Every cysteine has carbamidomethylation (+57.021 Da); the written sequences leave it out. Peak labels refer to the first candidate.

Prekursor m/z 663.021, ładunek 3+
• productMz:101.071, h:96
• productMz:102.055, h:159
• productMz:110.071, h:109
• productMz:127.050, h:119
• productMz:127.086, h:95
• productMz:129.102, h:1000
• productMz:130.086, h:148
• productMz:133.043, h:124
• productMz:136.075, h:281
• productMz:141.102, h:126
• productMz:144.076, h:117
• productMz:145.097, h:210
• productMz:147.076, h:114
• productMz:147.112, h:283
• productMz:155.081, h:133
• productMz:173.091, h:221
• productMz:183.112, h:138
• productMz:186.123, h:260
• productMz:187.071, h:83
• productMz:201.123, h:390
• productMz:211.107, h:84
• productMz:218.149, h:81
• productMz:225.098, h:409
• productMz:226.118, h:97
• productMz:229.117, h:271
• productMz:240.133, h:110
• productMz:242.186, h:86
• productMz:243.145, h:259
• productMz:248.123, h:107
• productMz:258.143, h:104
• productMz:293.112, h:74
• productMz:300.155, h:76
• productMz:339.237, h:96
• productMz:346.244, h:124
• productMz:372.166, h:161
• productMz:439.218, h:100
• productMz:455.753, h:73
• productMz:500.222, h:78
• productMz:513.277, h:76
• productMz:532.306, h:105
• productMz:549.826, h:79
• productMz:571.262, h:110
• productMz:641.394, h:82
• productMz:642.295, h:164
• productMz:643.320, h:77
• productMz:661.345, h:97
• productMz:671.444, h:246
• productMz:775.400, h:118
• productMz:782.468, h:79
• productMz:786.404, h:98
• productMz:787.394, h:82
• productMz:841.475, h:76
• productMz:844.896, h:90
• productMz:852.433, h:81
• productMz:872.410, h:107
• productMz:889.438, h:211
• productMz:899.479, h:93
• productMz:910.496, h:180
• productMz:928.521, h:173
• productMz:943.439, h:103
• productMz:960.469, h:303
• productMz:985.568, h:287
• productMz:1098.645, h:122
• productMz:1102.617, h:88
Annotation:
147.112,y1 +K
218.149,y2 +A
346.244,y3 +K
532.306,y5 +AD
661.345,y6 +E
775.400,y7 +N
889.438,y8 +N
960.469,y9 +A
787.394,y15++
173.091,b2 +TA
641.394,b6
841.475,b8 +EA
129.102,y1-H2O
130.086,y1-NH3
201.123,y2-NH3
258.143,y5-NH3++
872.410,y8-NH3
943.439,y9-NH3
155.081,b2-H2O
910.496,b9-H2O
455.753,b9-H2O++
145.097,a2
300.155,VEA internal
101.071,imm Q
102.055,imm E
Match: TAIKQVEASVANNEADKAK (high)
Theoretical neutral mass: 1986.0382 Da
Explained intensity: 46%
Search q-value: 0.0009
Precursor neutral mass: 1986.041 Da
Order not fixed by the main ion series: T1-A2, I3-K4, Q5-V6, E7-A8, S9-V10, A15-D16

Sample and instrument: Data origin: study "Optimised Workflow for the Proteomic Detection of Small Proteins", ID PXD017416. Biological source: Bacillus subtilis subsp. subtilis str. 168. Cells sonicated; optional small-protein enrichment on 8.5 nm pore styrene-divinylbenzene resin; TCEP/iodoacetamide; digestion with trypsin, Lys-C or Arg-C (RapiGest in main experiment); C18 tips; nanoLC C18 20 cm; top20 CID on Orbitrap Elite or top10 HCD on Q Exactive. Conditions of this sample: strain: 168 trp+; material: cells (intracellular proteins); extract: Lys-C digest; method: Q Exactive, HCD. The digest was prepared with trypsin. MS/MS fragmentation: HCD.